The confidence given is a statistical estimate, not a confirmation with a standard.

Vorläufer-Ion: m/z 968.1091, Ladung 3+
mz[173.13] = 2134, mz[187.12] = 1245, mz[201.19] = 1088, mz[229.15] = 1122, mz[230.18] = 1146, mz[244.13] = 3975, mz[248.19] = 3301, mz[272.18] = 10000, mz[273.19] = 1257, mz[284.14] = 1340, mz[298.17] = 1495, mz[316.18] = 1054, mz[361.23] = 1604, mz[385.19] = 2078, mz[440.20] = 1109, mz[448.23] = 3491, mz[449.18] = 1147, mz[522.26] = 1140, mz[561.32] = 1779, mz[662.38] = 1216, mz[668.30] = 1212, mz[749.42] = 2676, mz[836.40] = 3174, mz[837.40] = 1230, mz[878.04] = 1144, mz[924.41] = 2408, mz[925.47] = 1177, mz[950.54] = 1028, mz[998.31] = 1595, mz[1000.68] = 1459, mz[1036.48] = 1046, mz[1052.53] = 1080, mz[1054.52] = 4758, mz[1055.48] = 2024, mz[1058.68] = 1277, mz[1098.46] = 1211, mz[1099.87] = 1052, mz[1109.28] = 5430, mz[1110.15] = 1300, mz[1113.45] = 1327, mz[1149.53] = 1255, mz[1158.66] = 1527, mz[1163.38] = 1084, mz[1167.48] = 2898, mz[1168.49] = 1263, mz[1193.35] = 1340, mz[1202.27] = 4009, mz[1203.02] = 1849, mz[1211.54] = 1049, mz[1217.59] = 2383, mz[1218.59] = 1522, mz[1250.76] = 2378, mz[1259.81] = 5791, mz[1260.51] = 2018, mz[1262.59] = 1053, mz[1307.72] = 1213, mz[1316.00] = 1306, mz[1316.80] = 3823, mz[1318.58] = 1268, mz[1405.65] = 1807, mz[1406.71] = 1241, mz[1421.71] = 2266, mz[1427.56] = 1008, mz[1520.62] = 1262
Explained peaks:
y2+ +TK 248.19
y3+ +L 361.23
y4+ +S 448.23
y5+ +L 561.32
y6+ +T 662.38
y7+ +S 749.42
y8+ +S 836.40
y10+ +SM 1054.52
y11+ +Y 1217.59
y12+ +T 1318.58
y13+ +S 1405.65
y14+ +D 1520.62
y19++ 1058.68
y20++ +T 1109.28
y21++ +V 1158.66
y22++ +S 1202.27
y23++ +D 1259.81
y24++ +L 1316.00
y24+++ 878.04
b2+ +DG 173.13
b3+ +V 272.18
b4+ +L 385.19
b9+ 924.41
b10+ +Q 1052.53
b11+ +D 1167.48
y2-H2O+ 230.18
y10-H2O+ 1036.48
b7-H2O+ 668.30
b24-H2O++ 1262.59
a3+ 244.13
b11-H2O+ or y21-H2O++ 1149.53
y4+ iso1 449.18
y8+ iso1 837.40
b9+ iso1 925.47
y10+ iso1 1055.48
b11+ iso1 1168.49
y11+ iso1 1218.59
y13+ iso1 1406.71
Proposed sequence: DGVLDSVTDQDSKDSTYSMSSTLSLTK, carrying a sodium ion in place of a proton (+21.982 Da) at an undetermined site
Estimated probability: 90%

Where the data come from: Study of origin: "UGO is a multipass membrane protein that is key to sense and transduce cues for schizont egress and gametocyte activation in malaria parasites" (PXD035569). Species sampled: Plasmodium berghei ANKA. Conditions of this sample: strain: ANKA; material: purified gametocytes; extract: co-immunoprecipitation, on-bead trypsin digest. The protease used was trypsin. Mass spectrometer used: Orbitrap Fusion Lumos. The fragment scans are low resolution (about ±0.5 m/z).